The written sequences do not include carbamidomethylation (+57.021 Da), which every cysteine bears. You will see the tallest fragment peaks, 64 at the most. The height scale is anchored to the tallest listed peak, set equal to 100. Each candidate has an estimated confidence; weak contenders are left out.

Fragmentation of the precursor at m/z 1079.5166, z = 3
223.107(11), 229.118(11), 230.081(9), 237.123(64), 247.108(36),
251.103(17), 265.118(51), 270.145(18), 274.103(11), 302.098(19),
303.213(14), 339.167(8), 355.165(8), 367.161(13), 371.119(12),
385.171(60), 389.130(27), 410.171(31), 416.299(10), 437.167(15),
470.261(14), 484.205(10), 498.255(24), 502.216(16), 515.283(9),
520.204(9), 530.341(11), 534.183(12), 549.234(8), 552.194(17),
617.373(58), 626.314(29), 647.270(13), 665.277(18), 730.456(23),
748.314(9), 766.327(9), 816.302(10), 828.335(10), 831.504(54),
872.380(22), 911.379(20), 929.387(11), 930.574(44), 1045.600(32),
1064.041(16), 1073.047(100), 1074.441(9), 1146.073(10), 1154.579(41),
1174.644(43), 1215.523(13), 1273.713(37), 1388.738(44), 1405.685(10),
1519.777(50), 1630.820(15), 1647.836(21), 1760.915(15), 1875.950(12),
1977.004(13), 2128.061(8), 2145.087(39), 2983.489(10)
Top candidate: YTYSGEDLYPATDLQMDVEDVTISNIRK 0.70 or YTYSGEDLYPATDLQMDVEDVTISNLRK 0.25
The I/L forms fit the peaks equally well.
Measured neutral mass: 3235.528 Da
Peak identities (top candidate):
303.21: y2
416.30: y3
530.34: y4
617.37: y5
730.46: y6
831.50: y7
930.57: y8
1045.60: y9
1174.64: y10
1273.71: y11
1388.74: y12
1519.78: y13
1647.84: y14
1760.92: y15
1875.95: y16
1977.00: y17
2145.09: y19
1073.05: y19 2+
1154.58: y20 2+
265.12: b2
816.30: b7
929.39: b8
1630.82: y14-NH3
2128.06: y19-NH3
1064.04: y19-H2O 2+
1146.07: y20-NH3 2+
247.11: b2-H2O
410.17: b3-H2O
911.38: b8-H2O
1074.44: b9-H2O
237.12: a2
223.11: int YS-CO
229.12: int DL
251.10: int YS
270.15: int PAT
274.10: int SGE
302.10: int GED
385.17: int PATD
389.13: int SGED
437.17: int YSGE
498.26: int PATDL
626.31: int PATDLQ

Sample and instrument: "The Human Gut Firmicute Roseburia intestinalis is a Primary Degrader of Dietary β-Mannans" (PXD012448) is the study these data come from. Biological source: Roseburia intestinalis L1-82. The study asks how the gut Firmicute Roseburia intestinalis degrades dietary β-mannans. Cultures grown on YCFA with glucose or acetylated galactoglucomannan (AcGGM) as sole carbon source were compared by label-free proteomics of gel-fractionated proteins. Recorded for this sample: strain: L1-82; genome: PRJNA30005; medium: YCFA with 0.5% acetylated galactoglucomannan; time: mid-exponential phase. Protease used: trypsin. Instrument: Q Exactive; fragmentation: HCD.